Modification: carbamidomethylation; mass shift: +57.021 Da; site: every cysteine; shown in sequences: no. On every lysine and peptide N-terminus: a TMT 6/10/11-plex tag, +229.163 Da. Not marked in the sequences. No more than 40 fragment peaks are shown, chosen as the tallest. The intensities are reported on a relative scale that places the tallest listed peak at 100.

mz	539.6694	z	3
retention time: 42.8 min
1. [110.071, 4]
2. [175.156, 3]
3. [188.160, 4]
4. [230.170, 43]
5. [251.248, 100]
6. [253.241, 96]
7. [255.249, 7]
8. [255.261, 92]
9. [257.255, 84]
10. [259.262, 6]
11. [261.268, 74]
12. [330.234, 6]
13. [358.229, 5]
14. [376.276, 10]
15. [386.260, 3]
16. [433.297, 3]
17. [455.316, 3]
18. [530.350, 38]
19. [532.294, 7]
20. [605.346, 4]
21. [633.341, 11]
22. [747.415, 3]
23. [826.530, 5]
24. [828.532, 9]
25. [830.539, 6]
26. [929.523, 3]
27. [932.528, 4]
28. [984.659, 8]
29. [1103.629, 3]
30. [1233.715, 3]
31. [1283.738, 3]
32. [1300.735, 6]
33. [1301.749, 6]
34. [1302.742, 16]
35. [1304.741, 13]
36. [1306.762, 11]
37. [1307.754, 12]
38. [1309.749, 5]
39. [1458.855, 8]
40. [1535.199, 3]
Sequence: QSSTPKPGK
Confidence in the match: 0.90
Mods: only the fixed ones | Precursor mass error: -0.1 ppm | Matched intensity: 18% | Measured neutral mass: 1615.986 Da
Labelled peaks: {"230.170": "whole tag", "330.234": "a1", "358.229": "b1", "376.276": "y1", "433.297": "y2", "530.350": "y3", "532.294": "b3", "605.346": "a4", "633.341": "b4", "984.659": "y5"}

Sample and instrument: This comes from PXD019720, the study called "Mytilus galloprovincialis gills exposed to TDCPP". In terms of species, the sample is from Mytilus galloprovincialis. Recorded for this sample: run type: fraction series; material: gills; mixed conditions: control, solvent control (acetone) and TDCPP 10 µg/L at 7 and 28 days; extract: high pH reversed-phase peptide fraction; fraction: fraction 7. Digestion protease: trypsin. Analysis was carried out on LTQ Orbitrap Elite.